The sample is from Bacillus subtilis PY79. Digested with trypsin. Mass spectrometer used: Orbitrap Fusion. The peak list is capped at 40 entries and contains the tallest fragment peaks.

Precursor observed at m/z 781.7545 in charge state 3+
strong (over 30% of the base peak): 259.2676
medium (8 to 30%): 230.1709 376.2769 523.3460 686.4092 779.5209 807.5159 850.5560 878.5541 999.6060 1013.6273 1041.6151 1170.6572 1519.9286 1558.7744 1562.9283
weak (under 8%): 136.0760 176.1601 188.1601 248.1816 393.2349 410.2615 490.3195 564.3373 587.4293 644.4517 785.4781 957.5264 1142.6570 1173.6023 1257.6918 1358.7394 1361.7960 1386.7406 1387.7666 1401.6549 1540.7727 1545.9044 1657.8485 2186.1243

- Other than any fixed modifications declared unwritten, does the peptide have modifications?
  Affirmative: a TMT 6/10/11-plex tag on the N-terminus, a TMT 6/10/11-plex tag on K1 and a TMT 6/10/11-plex tag on K14.

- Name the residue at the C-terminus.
  Lysine, K.

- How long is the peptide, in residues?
  A total of 14 residues.

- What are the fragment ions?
  136.0760  Imm-Y
230.1709  whole tag
376.2769  y1
523.3460  y2
587.4293  b1
644.4517  b2
686.4092  y3
779.5209  a3
785.4781  y4
807.5159  b3
850.5560  a4
878.5541  b4
957.5264  y6
1013.6273  a5
1041.6151  b5
1142.6570  a6
1170.6572  b6
1173.6023  y8
1257.6918  b7
1358.7394  a8
1386.7406  b8
1540.7727  b10-H2O
1558.7744  b10
1657.8485  b11

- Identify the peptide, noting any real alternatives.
  * (+229.16)-K(+229.16)GYAYESEGDVYFK(+229.16), 99%